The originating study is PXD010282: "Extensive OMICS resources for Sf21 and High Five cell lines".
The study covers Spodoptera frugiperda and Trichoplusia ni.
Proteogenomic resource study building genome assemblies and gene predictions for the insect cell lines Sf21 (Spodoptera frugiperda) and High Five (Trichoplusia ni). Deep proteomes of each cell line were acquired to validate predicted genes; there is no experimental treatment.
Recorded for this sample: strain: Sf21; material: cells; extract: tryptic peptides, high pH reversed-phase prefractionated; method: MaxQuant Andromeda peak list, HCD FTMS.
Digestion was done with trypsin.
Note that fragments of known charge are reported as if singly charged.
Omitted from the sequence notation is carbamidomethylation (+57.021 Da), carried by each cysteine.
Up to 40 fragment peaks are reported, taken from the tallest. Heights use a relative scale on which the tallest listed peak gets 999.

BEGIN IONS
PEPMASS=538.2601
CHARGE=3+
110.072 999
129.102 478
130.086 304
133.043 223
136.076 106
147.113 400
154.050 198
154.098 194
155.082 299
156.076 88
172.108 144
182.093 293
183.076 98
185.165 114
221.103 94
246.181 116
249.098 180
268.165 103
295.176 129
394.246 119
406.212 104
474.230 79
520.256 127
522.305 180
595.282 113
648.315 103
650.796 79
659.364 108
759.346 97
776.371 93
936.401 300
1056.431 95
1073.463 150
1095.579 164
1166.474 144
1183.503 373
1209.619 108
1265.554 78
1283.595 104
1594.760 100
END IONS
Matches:
1. QAIVQHCQQNCVK [99%]
PTMs: only the fixed ones
Formula: C65H109N23O21S2
Monoisotopic mass: 1611.7610 Da
Error: -1.6 ppm
Matched intensity: 67%
Bond coverage: 9 of 12
Peak assignments: 110.072 imm. H, 129.102 y1-H2O, 147.113 y1, 130.086 y1-NH3, 936.401 y7, 182.093 b2-H2O, 133.043 imm. C(cam), 522.305 b5-H2O, 1073.463 y8, 172.108 a2, 295.176 b3-H2O, 520.256 y4, 394.246 b4-H2O, 246.181 y2, 595.282 b10-H2O(2+), 659.364 b6-H2O, 406.212 y3, 648.315 y5, 183.076 b2-NH3, 759.346 y6-NH3, 1056.431 y8-NH3, 776.371 y6, 474.230 b8-H2O(2+), 650.796 y10(2+)